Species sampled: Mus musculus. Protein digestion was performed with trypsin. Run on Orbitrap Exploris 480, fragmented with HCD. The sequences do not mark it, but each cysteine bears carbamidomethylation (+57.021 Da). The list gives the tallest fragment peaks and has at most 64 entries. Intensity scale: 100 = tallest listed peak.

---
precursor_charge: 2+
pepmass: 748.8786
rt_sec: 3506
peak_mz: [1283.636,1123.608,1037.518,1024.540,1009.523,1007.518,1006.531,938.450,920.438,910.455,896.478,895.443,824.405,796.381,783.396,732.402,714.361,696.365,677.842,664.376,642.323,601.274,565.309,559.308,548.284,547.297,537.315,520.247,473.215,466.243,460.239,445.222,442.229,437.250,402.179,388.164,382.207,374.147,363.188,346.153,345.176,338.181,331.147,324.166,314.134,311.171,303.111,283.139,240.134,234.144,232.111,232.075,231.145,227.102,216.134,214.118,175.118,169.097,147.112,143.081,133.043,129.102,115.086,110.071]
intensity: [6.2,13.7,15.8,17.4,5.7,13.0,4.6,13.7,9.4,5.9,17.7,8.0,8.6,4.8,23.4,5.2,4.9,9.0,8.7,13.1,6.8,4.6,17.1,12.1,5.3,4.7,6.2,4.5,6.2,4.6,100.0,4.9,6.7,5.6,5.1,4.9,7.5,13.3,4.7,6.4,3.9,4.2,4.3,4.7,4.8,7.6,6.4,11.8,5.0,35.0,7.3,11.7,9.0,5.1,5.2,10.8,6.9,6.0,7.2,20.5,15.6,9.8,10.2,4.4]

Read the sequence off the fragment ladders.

A precursor at m/z 748.8786 with charge 2+ means a neutral mass of 1495.743 Da.

The y series goes from the C-terminus, and its starting value is water plus a proton (19.018):
y1 147.112: +128.094 = K
y2 234.144: +87.032 = S
y3 363.188: +129.044 = E
y4 460.239: +97.051 = P
y5 559.308: +99.069 = V
y6 696.365: +137.057 = H
y7 783.396: +87.031 = S
y8 896.478: +113.082 = L/I
y9 1024.540: +128.062 = Q
y10 1123.608: +99.068 = V
y11 1283.636: +160.028 = C(+57.02)
Delta (MH+ - last y): 213.11 = possibly G + R, or N + V (order not shown)

Starting from a proton (1.007), the b series reads from the N-terminus:
b2 143.081: +142.074 = maybe A + A
b3 214.118: +71.037 = A
b4 374.147: +160.029 = C(+57.02)
b5 473.215: +99.068 = V
b6 601.274: +128.059 = Q
b7 714.361: +113.087 = L/I
b9 938.450: +224.089 = possibly H + S (order not shown)
b10 1037.518: +99.068 = V

That gives [142.074]ACVQLSHVPESK; these steps do not settle the rest. Mass does not tell L from I, so L stands for either.

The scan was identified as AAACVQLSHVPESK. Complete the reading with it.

AA weighs 142.074, for the gap of 142.074.
The peptide's calculated mass is 1495.745 Da.

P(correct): 99%
Interpreted peaks:
y4 460.239
y2 234.144
y7 783.396
b2 143.081
y8 896.478
y9 1024.540
b10 1037.518
imm. C(cam) 133.043
y10 1123.608
b9 938.450
b4 374.147
y9-NH3 1007.518
y5 559.308
int. AC 232.075
b3 214.118
a2 115.086
y1-H2O 129.102
b9-H2O 920.438
y6 696.365
y12++ 677.842
y1 147.112
y11++ 642.323
y4-H2O 442.229
a4 346.153
int. AAC 303.111
b5 473.215
y11 1283.636
a9 910.455
a10 1009.523
int. LSHV 437.250
y2-H2O 216.134
int. AACV 402.179
int. PE 227.102
a5 445.222
b7 714.361
int. CVQ 388.164
int. PES 314.134
int. SHV 324.166
y3 363.188
int. QLSH 466.243
b6 601.274
y9-H2O 1006.531
imm. H 110.071
int. LSH 338.181
y3-H2O 345.176